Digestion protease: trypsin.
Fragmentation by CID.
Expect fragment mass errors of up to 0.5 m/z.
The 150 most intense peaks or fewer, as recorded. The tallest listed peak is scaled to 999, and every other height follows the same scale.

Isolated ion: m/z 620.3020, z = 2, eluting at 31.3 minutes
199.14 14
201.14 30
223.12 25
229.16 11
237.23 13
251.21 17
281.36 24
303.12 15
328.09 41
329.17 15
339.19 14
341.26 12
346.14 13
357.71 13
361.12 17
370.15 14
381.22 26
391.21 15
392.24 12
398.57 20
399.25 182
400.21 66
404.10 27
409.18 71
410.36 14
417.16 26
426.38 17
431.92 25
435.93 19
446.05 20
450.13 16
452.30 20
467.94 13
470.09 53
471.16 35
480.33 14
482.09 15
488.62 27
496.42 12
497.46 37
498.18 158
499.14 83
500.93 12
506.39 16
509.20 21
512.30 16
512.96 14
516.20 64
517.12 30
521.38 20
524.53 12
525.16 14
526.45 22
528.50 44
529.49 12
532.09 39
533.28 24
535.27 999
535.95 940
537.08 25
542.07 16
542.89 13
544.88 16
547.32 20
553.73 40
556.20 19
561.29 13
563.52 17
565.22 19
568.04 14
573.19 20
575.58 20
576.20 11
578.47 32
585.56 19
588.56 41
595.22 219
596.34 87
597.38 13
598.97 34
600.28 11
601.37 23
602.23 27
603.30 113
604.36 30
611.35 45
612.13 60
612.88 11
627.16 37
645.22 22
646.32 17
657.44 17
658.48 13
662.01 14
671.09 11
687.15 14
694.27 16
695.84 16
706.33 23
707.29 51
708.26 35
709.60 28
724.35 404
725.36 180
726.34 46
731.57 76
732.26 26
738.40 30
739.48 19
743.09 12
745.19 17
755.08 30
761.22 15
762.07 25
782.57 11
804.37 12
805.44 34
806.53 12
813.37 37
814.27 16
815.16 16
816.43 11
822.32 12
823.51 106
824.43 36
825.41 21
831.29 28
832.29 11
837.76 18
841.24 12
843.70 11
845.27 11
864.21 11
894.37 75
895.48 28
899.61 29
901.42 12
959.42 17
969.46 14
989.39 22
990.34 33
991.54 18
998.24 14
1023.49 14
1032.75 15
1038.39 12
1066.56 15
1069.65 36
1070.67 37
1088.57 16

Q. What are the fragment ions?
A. 409.18 (y3 +QQK[Label:13C(6)]); 595.22 (y4 +W); 724.35 (y5 +E); 823.51 (y6 +V); 894.37 (y7 +A); 417.16 (b4); 516.20 (b5 +V); 645.22 (b6 +E); 831.29 (b7 +W); 706.33 (y5-18); 707.29 (y5-17); 805.44 (y6-18); 328.09 (b3-18); 399.25 (b4-18); 498.18 (b5-18); 627.16 (b6-18); 813.37 (b7-18); 400.21 (b4-18+i); 410.36 (y3+i); 517.12 (b5+i); 596.34 (y4+i); 725.36 (y5+i); 806.53 (y6-18+i); 814.27 (b7-18+i); 824.43 (y6+i); 832.29 (b7+i); 895.48 (y7+i)

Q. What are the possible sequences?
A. ESEAVEWQQK[Label:13C(6)]
How sure: 99%

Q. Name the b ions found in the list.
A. b4, b5, b6 and b7.